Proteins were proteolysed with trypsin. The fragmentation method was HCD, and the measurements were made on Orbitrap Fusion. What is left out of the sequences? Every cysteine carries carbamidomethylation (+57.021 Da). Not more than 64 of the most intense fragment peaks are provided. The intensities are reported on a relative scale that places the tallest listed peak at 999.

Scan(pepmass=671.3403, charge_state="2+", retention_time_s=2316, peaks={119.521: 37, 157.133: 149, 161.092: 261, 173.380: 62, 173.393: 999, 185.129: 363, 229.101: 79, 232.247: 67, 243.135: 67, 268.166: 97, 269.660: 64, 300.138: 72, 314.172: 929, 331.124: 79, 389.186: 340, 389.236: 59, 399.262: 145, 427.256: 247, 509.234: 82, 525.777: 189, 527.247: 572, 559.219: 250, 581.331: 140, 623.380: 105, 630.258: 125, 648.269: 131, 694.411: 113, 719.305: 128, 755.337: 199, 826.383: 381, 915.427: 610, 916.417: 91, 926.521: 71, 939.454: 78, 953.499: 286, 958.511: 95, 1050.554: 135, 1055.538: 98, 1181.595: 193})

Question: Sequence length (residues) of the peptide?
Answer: 14 residues in total.

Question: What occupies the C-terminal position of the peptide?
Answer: A (alanine).

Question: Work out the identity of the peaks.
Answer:
y2	161.092
y4	389.186
y7	648.269
y8	719.305
y10	915.427
b2	185.129
b3	314.172
b4	427.256
b6	623.380
b7	694.411
b10	953.499
b11	1050.554
b12	1181.595
y7-H2O	630.258
a2	157.133
a4	399.262
int. PM	229.101
int. LE	243.135
int. PVA	268.166
int. PMA	300.138
int. ASGD	331.124
int. PVASGD	527.247

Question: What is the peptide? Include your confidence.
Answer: ALEIPVASGDPMAA (99%)

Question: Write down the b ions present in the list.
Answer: b2, b3, b4, b6, b7, b10, b11 and b12.

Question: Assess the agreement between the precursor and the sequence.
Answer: By calculation the m/z is 671.3396, which means an error of +1.1 ppm.

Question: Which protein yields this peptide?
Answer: Ycf48-like protein (hcf1364, A0A0D8FQT2), residues 385 to 398.